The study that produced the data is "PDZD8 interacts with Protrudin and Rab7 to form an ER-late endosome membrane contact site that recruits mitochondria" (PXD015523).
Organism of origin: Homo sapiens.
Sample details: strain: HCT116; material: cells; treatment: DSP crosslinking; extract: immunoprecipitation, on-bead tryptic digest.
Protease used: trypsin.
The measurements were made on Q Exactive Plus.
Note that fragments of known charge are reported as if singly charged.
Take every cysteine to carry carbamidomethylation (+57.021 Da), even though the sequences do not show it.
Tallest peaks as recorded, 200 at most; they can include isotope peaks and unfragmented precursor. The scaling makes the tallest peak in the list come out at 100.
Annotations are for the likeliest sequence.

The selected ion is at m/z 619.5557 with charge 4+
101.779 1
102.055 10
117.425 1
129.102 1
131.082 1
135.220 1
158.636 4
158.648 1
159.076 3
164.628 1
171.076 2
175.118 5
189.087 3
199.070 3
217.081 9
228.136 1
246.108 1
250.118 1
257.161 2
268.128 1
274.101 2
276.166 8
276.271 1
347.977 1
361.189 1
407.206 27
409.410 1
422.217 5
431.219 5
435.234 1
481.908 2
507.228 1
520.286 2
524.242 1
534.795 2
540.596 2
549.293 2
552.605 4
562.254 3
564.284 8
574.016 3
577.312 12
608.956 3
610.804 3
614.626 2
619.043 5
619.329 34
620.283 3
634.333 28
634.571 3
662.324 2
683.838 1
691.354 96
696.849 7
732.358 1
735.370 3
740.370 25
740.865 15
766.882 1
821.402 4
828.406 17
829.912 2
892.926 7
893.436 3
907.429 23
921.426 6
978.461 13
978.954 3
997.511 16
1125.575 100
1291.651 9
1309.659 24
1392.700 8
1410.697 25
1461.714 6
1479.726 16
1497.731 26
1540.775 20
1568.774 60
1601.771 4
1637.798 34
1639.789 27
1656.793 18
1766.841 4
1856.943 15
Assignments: y1 +R at 175.118, y2 +T at 276.166, y3 +M at 407.206, y4 +L at 520.286, y5 +G at 577.312, y6 +G at 634.333, y7 +G at 691.354, y9 +SE at 907.429, y10 +A at 978.461, b7 2+ at 435.234, b8 +Q at 997.511, b9 +Q at 1125.575, b11 +PS at 1309.659, b12 +T at 1410.697, b13 +S at 1497.731, b14 +A at 1568.774, b15 2+ +S at 828.406, b15 3+ at 552.605, b16 2+ +E at 892.926, b17 2+ +G at 921.426, b17 3+ at 614.626, y11-H2O 2+ at 524.242, b11-H2O at 1291.651, b12-H2O at 1392.700, b12-H2O 2+ at 696.849, b13-H2O at 1479.726, b13-H2O 2+ at 740.370, b15-H2O at 1637.798, b16-H2O at 1766.841, a14 at 1540.775, int. SA-CO at 131.082, int. SA at 159.076, int. ST-H2O at 171.076, int. ST at 189.087, int. SE-H2O at 199.070, int. SE at 217.081, int. GGL at 228.136, int. SAS at 246.108, int. SEG at 274.101, Imm-E at 102.055, b13-H2O 2+ M+1 at 740.865
Possible peptides:
- RREEGQLQQPSTSASEGGGLMTR: 99%
Modifications: none; Chemical formula: C98H167N35O38S; Theoretical neutral mass: 2474.1932 Da; Error: +0.2 ppm; Intensity explained: 78%; Cleavages seen: 15 of 22; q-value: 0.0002; Protein match: Probable E3 ubiquitin-protein ligase HERC1 (HERC1, Q15751); Taxon: Homo sapiens; Neutral mass: 2474.194 Da; Order not fixed by the main ion series: R1-L7, P10-S11